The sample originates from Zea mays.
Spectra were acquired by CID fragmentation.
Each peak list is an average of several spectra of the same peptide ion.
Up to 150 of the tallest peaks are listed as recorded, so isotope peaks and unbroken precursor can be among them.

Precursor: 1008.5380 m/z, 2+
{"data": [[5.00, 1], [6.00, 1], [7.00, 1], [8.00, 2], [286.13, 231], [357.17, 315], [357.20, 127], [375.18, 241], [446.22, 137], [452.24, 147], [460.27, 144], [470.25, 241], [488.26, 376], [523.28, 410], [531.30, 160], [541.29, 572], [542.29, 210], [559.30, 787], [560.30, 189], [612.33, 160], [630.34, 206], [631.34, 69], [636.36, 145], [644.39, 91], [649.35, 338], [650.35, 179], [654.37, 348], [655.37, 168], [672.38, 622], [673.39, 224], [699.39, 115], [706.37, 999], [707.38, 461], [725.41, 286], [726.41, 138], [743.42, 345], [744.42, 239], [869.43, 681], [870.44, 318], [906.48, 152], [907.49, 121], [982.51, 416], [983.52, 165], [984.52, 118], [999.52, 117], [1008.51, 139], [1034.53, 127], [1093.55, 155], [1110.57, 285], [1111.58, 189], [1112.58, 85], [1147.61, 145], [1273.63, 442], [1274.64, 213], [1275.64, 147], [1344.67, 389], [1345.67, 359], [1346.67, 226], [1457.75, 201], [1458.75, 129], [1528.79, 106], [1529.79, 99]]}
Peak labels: y5 (649.35), y6 +G (706.37), y7 +Y (869.43), y8 +L (982.51), y9 +Q (1110.57), y10 +Y (1273.63), y11 +A (1344.67), y12 +I (1457.75), y13 +A (1528.79), b4 (375.18), b5 +L (488.26), b6 +A (559.30), b7 +I (672.38), b8 +A (743.42), b9 +Y (906.48), b10 +Q (1034.53), b11 +L (1147.61), y9-NH3 (1093.55), b3-H2O (286.13), b4-H2O (357.17), b5-H2O (470.25), b6-H2O (541.29), b7-H2O (654.37), b8-H2O (725.41), a5 (460.27), a6 (531.30), a7 (644.39), parent-H2O++ (999.52), parent++ (1008.51), internal-TALA (357.20), b6-H2O iso1 (542.29), b6 iso1 (560.30), y5 iso1 (650.35), b7-H2O iso1 (655.37), b7 iso1 (673.39), y6 iso1 (707.38), b8-H2O iso1 (726.41), b8 iso1 (744.42), y7 iso1 (870.44), b9 iso1 (907.49), y8 iso1 (983.52), y8 iso2 (984.52), y9 iso1 (1111.58), y9 iso2 (1112.58), y10 iso1 (1274.64), y10 iso2 (1275.64), y11 iso1 (1345.67), y11 iso2 (1346.67), y12 iso1 (1458.75), y13 iso1 (1529.79)
Proposed peptide: TTTALAIAYQLYGPELYK
Certainty: 0.99
Next best: none close
Elemental formula: C95H146N20O28; Monoisotopic mass: 2015.0615 Da; Explained intensity: 91%; Bond coverage: 10 of 17; Order not shown by the fragments: T1-A4, P14-K18